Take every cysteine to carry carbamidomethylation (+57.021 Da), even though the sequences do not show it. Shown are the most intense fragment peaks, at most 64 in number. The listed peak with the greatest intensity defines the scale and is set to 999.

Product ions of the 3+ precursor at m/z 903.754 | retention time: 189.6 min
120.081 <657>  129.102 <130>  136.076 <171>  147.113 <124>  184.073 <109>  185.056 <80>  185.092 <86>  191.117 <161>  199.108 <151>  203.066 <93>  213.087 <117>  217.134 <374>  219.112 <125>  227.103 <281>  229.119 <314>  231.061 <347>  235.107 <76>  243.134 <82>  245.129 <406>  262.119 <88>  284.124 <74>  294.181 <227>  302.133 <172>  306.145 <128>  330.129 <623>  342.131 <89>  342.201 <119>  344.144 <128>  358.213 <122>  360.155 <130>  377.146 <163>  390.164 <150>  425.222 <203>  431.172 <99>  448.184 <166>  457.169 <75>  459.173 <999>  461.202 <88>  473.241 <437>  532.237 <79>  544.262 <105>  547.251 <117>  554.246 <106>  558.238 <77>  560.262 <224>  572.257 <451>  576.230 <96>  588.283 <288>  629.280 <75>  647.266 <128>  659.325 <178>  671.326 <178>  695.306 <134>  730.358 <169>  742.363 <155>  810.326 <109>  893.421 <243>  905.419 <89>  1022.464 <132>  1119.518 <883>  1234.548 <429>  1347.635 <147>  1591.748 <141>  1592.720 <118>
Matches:
- DDVEIVAFNDPFIDPEYAAYMFK (confidence 99%)
Theoretical neutral mass: 2708.2356 Da
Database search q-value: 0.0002
Observed mass: 2708.240 Da
Matched peaks:
mz,ion
459.173,b4
1119.518,y9
120.081,immonium F
330.129,b3
572.257,b5
473.241,int(DPFI)
1234.548,y10
245.129,int(PF)
217.134,int(PF-CO)
231.061,b2
229.119,int(VE)
588.283,y4
227.103,int(PE)
893.421,y7
294.181,y2
560.262,y9(2+)
425.222,y3
659.325,y5
671.326,b6
302.133,a3
136.076,immonium Y
730.358,y6
448.184,int(AFND)
377.146,int(FND)
191.117,int(AF-CO)
742.363,b7
199.108,int(PE-CO)
390.164,int(PEY)
1347.635,y11
1591.748,y13
695.306,int(PEYAAY)
1022.464,y8
129.102,y1-H2O
360.155,int(DPF)
306.145,int(YAA)
344.144,int(DVE)
219.112,int(AF)
147.113,y1
358.213,int(PFI)
342.201,int(VEI)
213.087,int(DP)
554.246,b5-H2O
544.262,a5
203.066,a2
342.131,int(DPE)
262.119,int(FN)
461.202,int(PEYA)
185.092,int(DP-CO)
243.134,int(EI)
532.237,int(PEYAA)
235.107,int(YA)

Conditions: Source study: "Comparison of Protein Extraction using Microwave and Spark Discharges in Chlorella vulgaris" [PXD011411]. Taxonomy: Chlorella vulgaris. Experimental condition: material: whole cells; treatment: spark discharge; extract: pellet; time: directly processed. The peptides result from digestion with trypsin. Measured on Q Exactive (HCD).